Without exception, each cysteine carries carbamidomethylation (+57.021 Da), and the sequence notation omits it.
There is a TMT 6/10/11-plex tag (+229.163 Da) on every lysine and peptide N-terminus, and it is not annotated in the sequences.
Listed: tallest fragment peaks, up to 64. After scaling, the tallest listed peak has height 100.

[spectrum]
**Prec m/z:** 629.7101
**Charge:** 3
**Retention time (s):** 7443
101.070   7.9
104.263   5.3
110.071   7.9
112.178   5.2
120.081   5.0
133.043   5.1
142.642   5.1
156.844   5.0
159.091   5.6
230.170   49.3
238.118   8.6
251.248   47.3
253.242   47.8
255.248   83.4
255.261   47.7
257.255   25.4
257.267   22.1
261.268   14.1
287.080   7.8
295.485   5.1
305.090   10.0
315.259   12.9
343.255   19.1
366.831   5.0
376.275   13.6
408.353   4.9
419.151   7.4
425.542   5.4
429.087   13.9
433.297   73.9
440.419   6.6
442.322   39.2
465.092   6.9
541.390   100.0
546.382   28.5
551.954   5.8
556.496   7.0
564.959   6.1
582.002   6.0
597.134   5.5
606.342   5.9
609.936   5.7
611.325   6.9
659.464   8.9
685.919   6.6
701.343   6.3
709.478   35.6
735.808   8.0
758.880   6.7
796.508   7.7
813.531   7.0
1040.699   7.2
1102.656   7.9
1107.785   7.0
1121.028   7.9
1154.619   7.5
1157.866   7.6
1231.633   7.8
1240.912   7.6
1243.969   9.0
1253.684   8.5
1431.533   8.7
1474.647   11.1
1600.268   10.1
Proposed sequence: IVVPASQCGSLIGK (about even, 50%); or LVVPASQCGSLIGK (about even, 50%)
The sequence fits with Ile and with Leu.
Precursor neutral mass: 1886.108 Da
Marked peaks for the first candidate: 541.390 is b3 | 433.297 is y2 | 230.170 is whole tag | 442.322 is b2 | 709.478 is b5 | 546.382 is y3 | 343.255 is b1 | 376.275 is y1 | 315.259 is a1 | 305.090 is CGS internal | 659.464 is y4 | 101.070 is immonium Q | 287.080 is CGS-H2O internal | 796.508 is b6 | 133.043 is immonium C(cam)

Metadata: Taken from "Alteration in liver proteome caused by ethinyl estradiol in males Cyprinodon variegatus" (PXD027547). The sample under study is from Cyprinodon variegatus. The sample: run type: fraction series; material: liver; sex: male; TMT mix: 5 ethinyl estradiol 100 ng/L pools and 5 solvent control (DMSO) pools; time: 7 days exposure. Digestion: trypsin. Instrument = LTQ Orbitrap Elite.